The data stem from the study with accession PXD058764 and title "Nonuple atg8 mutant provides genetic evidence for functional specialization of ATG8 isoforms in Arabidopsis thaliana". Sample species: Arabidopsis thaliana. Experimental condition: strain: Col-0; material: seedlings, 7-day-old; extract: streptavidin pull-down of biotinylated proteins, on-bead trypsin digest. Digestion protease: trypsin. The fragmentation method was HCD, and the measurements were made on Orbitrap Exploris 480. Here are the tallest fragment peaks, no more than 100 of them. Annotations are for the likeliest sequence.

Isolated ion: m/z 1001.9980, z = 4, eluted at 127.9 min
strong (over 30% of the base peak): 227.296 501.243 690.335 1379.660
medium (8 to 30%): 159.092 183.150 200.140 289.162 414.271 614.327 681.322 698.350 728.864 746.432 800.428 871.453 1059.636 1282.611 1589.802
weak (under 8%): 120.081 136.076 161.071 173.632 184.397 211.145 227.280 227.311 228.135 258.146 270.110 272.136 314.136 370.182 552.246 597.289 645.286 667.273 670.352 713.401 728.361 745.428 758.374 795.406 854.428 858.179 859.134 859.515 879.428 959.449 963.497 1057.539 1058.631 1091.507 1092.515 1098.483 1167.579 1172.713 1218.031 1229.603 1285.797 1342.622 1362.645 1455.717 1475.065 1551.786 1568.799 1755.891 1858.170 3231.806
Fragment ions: y2 +NR 289.16; y4 +PD 501.24; y5 +I 614.33; y6 +V 713.40; y7 +S 800.43; y8 +Y 963.50; y10 +GF 1167.58; y11 +N(+0.98) 1282.61; y12 +P 1379.66; y12²⁺ 690.34; y14 +PI 1589.80; b2 +NL 228.14; b7 698.35; b8 +P 795.41; b14 1342.62; b15 +I 1455.72; b16 +L 1568.80; y2-NH3 272.14; y12-NH3 1362.65; b7-NH3 681.32; a2 200.14; a7 670.35; internal LP-CO 183.15; internal LP 211.15; internal GSL 258.15; internal PN(+0.98)G 270.11; internal SEP 314.14; internal PN(+0.98)GFYS 667.27; F immonium 120.08; Y immonium 136.08; W immonium 159.09
Best match: NLGQDGLPSSTASNILWSTGSLSEPIPN(+0.98)GFYSVIPDNR [0.90]
Chemical formula: C176H270N46O61 | Mass error: +4.7 ppm | Neutral mass: 4003.963 Da | Residues whose order the peaks leave open: N1-L2, G3-L7, S9-N14, W17-E24, P25-I26, G29-F30, P35-D36, N37-R38